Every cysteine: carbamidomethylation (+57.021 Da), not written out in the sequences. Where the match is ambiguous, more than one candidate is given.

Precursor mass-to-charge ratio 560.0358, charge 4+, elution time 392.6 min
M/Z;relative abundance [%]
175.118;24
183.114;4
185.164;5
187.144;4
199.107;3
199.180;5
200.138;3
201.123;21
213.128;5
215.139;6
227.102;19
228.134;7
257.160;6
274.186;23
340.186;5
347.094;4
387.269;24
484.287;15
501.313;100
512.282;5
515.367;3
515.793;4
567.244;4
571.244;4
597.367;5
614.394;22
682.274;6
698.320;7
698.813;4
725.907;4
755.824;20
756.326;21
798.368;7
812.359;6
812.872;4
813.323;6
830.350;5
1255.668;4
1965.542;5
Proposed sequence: VSNHEDMKPEIDDLLNLVR
Est. probability: 0.99
Modified residues: none
Calculated mass: 2236.1158 Da
Share of listed intensity explained: 76%
Cleavages seen: 10 of 18
Observed mass: 2236.114 Da
Stretches of unproven order: V1-E5, K8-D12
Ions assigned:
175.118 → y1
199.107 → PE-28 internal
200.138 → LN-28 internal
227.102 → PE internal
228.134 → LN internal
257.160 → y2-17
274.186 → y2
340.186 → PEI internal
387.269 → y3
484.287 → y4-17
501.313 → y4
567.244 → b5
597.367 → y5-17
614.394 → y5
682.274 → b6
698.320 → b12^2+
755.824 → b13^2+
756.326 → b13^2+ iso1
812.359 → b14^2+
813.323 → b7

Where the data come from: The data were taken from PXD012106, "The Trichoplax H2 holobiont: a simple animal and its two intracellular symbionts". Species sampled: Trichoplax sp. H2. Conditions of this sample: material: whole animals. Protein cleavage by trypsin. MS instrument: Q Exactive | fragmentation: HCD.